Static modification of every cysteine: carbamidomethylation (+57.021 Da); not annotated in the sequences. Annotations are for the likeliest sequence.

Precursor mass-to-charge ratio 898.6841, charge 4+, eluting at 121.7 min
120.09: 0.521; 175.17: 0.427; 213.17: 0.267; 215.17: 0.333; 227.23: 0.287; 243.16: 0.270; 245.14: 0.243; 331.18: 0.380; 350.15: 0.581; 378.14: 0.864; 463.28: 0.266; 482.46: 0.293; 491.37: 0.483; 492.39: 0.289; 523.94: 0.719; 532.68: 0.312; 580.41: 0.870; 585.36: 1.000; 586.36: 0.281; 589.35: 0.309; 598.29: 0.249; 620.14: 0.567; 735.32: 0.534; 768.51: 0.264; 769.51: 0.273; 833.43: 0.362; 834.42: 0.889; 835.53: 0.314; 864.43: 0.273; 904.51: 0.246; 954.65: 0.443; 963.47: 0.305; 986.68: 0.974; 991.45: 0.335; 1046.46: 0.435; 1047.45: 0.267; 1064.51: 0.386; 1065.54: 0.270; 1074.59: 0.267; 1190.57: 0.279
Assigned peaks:
m/z 175.17: y1
m/z 245.14: y4++
m/z 585.36: y5
m/z 833.43: y7
m/z 904.51: y8
m/z 991.45: y9
m/z 986.68: y18++
m/z 378.14: b3
m/z 491.37: b4
m/z 735.32: b6
m/z 834.42: b7
m/z 963.47: b8
m/z 482.46: b8++
m/z 1064.51: b9
m/z 864.43: y16-H2O++
m/z 213.17: b2-H2O
m/z 1046.46: b9-H2O
m/z 350.15: a3
m/z 463.28: a4
m/z 120.09: F immonium
m/z 586.36: y5 iso1
m/z 835.53: b7 iso1
m/z 1047.45: b9-H2O iso1
m/z 1065.54: b9 iso1
Leading candidate: (+42.01)-MGFIEDVETIMAQIPEGHQTALFSATM(+15.99)PEAIR (uncertain, 40%)

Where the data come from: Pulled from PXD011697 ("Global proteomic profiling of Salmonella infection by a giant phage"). Experimental condition: organism: Salmonella enterica serovar Typhimurium; material: cells; medium: M9CA medium with glucose. Digestion of the proteins employed trypsin. What were the spectra measured on? Orbitrap Fusion Lumos. Fragment tolerance: 0.5 m/z.